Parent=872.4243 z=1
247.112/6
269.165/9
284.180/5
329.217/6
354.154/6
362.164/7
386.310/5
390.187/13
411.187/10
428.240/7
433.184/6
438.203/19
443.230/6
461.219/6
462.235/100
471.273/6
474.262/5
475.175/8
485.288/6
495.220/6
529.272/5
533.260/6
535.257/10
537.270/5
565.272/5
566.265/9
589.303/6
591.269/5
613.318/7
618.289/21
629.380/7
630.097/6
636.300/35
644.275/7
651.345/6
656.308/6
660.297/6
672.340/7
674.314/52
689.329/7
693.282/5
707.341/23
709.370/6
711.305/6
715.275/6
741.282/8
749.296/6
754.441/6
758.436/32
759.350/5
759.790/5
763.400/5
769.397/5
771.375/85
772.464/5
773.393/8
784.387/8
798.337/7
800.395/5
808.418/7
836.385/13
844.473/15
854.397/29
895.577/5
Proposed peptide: TPPDPGAAF
Match confidence: near certain, 99%
PTMs: none
Precursor error: +10.8 ppm
Backbone bonds with an ion: 6 of 8
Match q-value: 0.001
Protein match: Zinc phosphodiesterase ELAC protein 2 (ELAC2, Q9BQ52)
Residues: 298-306
Protein's organism: Homo sapiens
Observed mass: 871.417 Da
Stretches of unproven order: P3-D4, P5-G6
Peak identities: [(411.19, "b4"), (438.20, "int PDPGA"), (462.24, "y5"), (535.26, "int PPDPGA"), (537.27, "a6"), (565.27, "b6"), (618.29, "b7-H2O"), (636.30, "b7"), (656.31, "y7-H2O"), (674.31, "y7"), (689.33, "b8-H2O"), (707.34, "b8"), (771.38, "y8"), (854.40, "precursor-H2O")]

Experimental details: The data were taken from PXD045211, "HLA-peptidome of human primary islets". The sample was obtained from Homo sapiens. Recorded for this sample: material: pancreatic islets; clinical group: non-diabetic donor; treatment: none (untreated); extract: HLA class I-bound peptides (W6/32 immunoprecipitation). Enzyme field: none; sample not digested. The instrument in this experiment was timsTOF SCP.